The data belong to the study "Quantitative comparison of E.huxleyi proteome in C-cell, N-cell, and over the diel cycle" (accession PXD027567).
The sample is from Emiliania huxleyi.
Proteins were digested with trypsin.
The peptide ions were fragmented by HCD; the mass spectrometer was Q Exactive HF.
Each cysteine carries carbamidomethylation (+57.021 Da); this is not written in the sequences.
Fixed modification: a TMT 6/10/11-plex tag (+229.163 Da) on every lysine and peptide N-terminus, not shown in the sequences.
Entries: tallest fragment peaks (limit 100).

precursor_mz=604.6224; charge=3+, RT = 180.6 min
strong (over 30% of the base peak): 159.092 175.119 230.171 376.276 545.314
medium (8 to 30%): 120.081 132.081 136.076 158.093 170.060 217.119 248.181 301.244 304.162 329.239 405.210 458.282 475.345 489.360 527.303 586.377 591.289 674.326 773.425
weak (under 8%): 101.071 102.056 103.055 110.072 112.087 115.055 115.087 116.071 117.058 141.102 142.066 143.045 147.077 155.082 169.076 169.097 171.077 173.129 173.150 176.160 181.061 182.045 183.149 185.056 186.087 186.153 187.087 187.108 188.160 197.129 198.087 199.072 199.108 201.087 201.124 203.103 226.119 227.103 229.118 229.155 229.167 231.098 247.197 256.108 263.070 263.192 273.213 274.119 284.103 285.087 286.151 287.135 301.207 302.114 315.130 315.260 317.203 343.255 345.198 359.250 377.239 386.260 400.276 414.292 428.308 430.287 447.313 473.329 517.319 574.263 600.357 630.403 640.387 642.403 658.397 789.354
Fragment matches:
- y1+, 175.119
- y2+, 304.162
- y3+, 405.210
- y4+, 591.289
- b1+, 329.239
- b2+, 458.282
- b3+, 545.314
- b4+, 658.397
- b5+, 773.425
- y1-NH3+, 158.093
- y2-H2O+, 286.151
- y2-NH3+, 287.135
- y4-NH3+, 574.263
- y5-CH4SO+, 674.326
- y6-CH4SO+, 789.354
- b3-H2O+, 527.303
- b4-H2O+, 640.387
- a1+, 301.244
- a2+, 430.287
- a3+, 517.319
- a4+, 630.403
- Imm-E, 102.056
- Imm-R-NH3, 112.087
- Imm-W, 159.092
- tag ion, 230.171
Candidate: VESIDWDM(+15.99)WTER
Confidence: 0.99
PTMs: oxidation on M8
Calculated monoisotopic mass: 1810.8399 Da
Precursor error: +3.0 ppm
Matched intensity: 51%
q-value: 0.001
From protein: ATP synthase subunit d, mitochondrial (EHUX00137_LOCUS23040, A0A7S3SNA4)
Location: 106-117
Protein's organism: Emiliania huxleyi
Measured neutral mass: 1810.845 Da